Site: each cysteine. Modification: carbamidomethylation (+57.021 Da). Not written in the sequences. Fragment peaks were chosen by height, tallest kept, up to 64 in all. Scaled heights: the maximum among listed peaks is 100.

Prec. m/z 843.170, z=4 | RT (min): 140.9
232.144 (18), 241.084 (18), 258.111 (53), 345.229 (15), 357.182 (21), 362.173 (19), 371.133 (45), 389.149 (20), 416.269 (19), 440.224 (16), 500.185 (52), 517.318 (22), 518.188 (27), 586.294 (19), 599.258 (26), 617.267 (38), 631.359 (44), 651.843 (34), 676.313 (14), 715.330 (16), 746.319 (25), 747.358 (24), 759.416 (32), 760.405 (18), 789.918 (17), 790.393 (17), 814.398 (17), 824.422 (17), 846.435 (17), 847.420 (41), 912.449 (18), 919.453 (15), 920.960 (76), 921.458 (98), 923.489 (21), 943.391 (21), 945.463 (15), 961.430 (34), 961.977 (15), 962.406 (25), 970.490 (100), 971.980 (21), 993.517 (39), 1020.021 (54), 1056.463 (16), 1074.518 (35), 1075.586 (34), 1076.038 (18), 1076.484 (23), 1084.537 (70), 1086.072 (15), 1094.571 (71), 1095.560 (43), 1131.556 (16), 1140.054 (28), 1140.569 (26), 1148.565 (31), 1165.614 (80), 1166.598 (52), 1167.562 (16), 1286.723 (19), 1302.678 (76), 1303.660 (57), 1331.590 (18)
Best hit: EMQEVETNLQEVVFDYLHATAYQNTALGR (prob. 99%)
PTMs: none
Formula: C147H225N39O50S
Monoisotopic mass: 3368.5983 Da
Explained intensity: 71%
Backbone bonds with an ion: 21 of 28
Source protein: Mitochondrial-processing peptidase subunit beta (PMPCB, O75439)
Ion assignments: 232.144 [y2], 258.111 [internal QE], 345.229 [y3], 357.182 [internal QEV], 362.173 [internal VFD], 371.133 [b3-H2O], 389.149 [b3], 416.269 [y4], 500.185 [b4-H2O], 517.318 [y5], 518.188 [b4], 599.258 [b5-H2O], 617.267 [b5], 631.359 [y6], 651.843 [y12^2+], 746.319 [b6], 759.416 [y7], 789.918 [y14^2+], 847.420 [y15^2+], 912.449 [y16-NH3^2+], 920.960 [y16^2+], 921.458 [y16^2+ M+1], 943.391 [b8-H2O], 961.977 [y17-NH3^2+], 970.490 [y17^2+], 993.517 [y9], 1020.021 [y18^2+], 1056.463 [b9-H2O], 1076.038 [y19-NH3^2+], 1084.537 [y19^2+], 1094.571 [y10], 1140.054 [y20-NH3^2+], 1148.565 [y20^2+], 1165.614 [y11], 1302.678 [y12], 1303.660 [y23-H2O^2+], 1331.590 [b11]

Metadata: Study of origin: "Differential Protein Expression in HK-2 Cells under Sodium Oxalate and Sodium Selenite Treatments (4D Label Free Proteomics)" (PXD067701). Sample from Homo sapiens. Sample details: strain: HK-2; material: cells. Enzyme used for proteolysis: trypsin. MS instrument: Q Exactive | fragmentation: HCD.